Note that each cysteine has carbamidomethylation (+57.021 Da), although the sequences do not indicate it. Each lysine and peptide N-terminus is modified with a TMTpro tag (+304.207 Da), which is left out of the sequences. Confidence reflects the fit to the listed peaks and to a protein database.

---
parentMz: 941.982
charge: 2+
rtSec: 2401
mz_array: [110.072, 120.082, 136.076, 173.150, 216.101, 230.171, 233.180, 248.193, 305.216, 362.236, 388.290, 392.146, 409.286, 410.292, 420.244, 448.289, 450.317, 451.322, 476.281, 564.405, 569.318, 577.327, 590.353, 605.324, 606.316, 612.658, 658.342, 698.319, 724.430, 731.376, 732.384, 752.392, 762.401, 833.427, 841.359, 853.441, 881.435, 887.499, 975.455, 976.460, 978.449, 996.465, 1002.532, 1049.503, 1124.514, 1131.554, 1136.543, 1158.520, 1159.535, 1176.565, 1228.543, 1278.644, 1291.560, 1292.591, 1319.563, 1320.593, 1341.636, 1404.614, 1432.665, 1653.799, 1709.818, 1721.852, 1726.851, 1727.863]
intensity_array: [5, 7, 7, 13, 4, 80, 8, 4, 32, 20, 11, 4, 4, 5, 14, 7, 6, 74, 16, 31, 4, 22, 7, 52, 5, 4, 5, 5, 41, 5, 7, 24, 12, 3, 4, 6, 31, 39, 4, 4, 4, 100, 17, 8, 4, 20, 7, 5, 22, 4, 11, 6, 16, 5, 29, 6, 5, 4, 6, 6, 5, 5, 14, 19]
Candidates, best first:
#1 GNEFEDYCLK 0.99
Monoisotopic mass: 1881.9428 Da | Bond coverage: 9 of 9 | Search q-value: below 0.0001 | Protein: Probable ATP-dependent RNA helicase DDX6 (Ddx6, P54823) | Taxon: Mus musculus | Precursor neutral mass: 1881.949 Da
Fragment annotation:
immonium F: 120.082
immonium Y: 136.076
cleaved tag: 305.216
b1: 362.236
internal FED: 392.146
a2: 448.289
y1: 451.322
b2: 476.281
y2: 564.405
a3: 577.327
b3: 605.324
y3: 724.430
b4: 752.392
a5: 853.441
b5: 881.435
y4: 887.499
b6-H2O: 978.449
b6: 996.465
y5: 1002.532
b7: 1159.535
y7: 1278.644
a8: 1291.560
b8: 1319.563
b9: 1432.665

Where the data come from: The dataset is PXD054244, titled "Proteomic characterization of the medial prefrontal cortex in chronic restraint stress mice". The sample was sourced from Mus musculus. The sample: material: medial prefrontal cortex. The protein sample was treated with trypsin for digestion. Spectra from Orbitrap Fusion Lumos.